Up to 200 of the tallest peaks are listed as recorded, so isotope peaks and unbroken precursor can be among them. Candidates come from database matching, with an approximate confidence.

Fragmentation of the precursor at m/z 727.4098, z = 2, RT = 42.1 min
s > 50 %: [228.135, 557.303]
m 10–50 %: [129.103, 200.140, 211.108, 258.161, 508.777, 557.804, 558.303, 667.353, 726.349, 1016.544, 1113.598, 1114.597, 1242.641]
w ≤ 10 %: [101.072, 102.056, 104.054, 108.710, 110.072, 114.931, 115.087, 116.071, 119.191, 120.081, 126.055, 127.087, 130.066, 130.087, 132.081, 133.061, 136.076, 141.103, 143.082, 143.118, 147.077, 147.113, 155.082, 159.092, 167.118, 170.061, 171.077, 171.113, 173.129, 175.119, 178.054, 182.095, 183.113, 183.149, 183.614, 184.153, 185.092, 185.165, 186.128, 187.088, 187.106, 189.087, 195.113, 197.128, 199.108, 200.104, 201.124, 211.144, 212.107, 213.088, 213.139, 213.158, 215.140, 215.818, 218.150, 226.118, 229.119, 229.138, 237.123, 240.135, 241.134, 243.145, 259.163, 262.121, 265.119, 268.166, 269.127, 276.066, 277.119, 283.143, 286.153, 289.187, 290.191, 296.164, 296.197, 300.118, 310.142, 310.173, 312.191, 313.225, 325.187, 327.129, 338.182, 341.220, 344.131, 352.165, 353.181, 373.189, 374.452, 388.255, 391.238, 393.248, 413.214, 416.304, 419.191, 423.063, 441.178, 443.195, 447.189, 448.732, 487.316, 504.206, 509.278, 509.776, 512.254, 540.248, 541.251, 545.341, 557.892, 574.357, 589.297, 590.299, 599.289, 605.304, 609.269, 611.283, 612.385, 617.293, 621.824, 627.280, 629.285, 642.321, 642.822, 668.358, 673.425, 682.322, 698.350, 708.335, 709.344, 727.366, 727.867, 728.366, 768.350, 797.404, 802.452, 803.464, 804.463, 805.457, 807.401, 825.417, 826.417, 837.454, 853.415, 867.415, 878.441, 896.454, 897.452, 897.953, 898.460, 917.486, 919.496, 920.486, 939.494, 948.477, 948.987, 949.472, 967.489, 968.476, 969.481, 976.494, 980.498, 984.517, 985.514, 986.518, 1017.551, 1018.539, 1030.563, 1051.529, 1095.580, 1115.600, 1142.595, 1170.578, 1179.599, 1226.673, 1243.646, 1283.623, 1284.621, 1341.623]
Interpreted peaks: 147.11 y1 +K, 218.15 y2 +A, 289.19 y3 +A, 388.26 y4 +V, 574.36 y6 +SV, 673.43 y7 +V, 804.46 y8 +M, 919.50 y9 +D, 1016.54 y10 +P, 508.78 y10++, 1113.60 y11 +P, 557.30 y11++, 1226.67 y12 +I, 228.14 b2 +IN, 341.22 b3 +I, 967.49 b9, 129.10 y1-H2O, 130.09 y1-NH3, 201.12 y2-NH3, 1095.58 y11-H2O, 211.11 b2-NH3, 200.14 a2, 313.23 a3, 939.49 a9, 115.09 internal AA-CO, 143.08 internal AA, 143.12 internal VA-CO, 167.12 internal PP-CO, 171.11 internal VA, 183.15 internal IP-CO, 185.09 internal PD-CO, 187.11 internal VS, 195.11 internal PP, 211.14 internal IP, 213.09 internal PD, 310.14 internal PPD, 325.19 internal NIP, 441.18 internal PPDM, 443.20 internal PDMV, 540.25 internal PPDMV, 627.28 internal PPDMVS, 104.05 M immonium, 184.15 internal IP-CO isotope, 229.14 b2 isotope, 290.19 y3 isotope, 509.28 y10++ isotope, 509.78 y10++ 2nd isotope, 541.25 internal PPDMV isotope, 557.80 y11++ isotope, 558.30 y11++ 2nd isotope, 1017.55 y10 isotope, 1114.60 y11 isotope, 1115.60 y11 2nd isotope
First choice: INIPPDMVSVVAAK
Confidence in the match: 99%
Monoisotopic mass: 1452.8010 Da
Bond coverage: 12 of 13
Observed mass: 1452.805 Da
Residues the ladder does not order: I1-N2

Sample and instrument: Sample details: extract: ammonium bicarbonate protein extract, tryptic digest. Digestion protease: trypsin. MS2 spectra: HCD, acquired on Q Exactive.